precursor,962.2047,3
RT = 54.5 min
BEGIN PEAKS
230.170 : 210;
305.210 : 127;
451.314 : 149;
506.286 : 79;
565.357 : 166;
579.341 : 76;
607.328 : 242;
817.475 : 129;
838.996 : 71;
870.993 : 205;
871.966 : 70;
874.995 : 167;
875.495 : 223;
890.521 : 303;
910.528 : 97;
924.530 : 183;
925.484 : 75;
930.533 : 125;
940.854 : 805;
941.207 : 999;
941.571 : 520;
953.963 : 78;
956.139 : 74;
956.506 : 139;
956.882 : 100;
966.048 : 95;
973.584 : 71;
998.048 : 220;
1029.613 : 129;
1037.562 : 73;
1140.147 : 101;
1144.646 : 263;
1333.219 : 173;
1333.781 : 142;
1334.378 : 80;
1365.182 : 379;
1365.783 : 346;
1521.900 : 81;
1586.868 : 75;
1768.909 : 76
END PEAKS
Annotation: tag ion 305.210 | y1 451.314 | b2 506.286 | y2 565.357 | a3 579.341 | b3 607.328 | b5 817.475 | y10++ 870.993 | b11++ 874.995 | b11++ M+1 875.495 | y5 890.521 | b12++ 924.530 | b6 930.533 | b13++ 998.048 | b7 1029.613 | y6 1037.562 | b8 1144.646
Peptide matches:
- (tmtpro)-SNTPILVDGK(tmtpro)DVM(ox)PEVNK(tmtpro)	99%
Mods: a TMTpro tag on the N-terminus, a TMTpro tag on K10, oxidation on M13 and a TMTpro tag on K18; Bonds covered: 11 of 17; Protein: Glucose-6-phosphate isomerase (GPI, P06744); Residues: 107-124; Observed mass: 2883.592 Da

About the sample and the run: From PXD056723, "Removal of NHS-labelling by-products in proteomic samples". Organisms in this study: Homo sapiens and Bos taurus. Sample details: strain: Expi293; material: cell line tryptic peptides; treatment: Tris quench. Proteins were cut into peptides with trypsin. MS instrument: Orbitrap Ascend | fragmentation: HCD.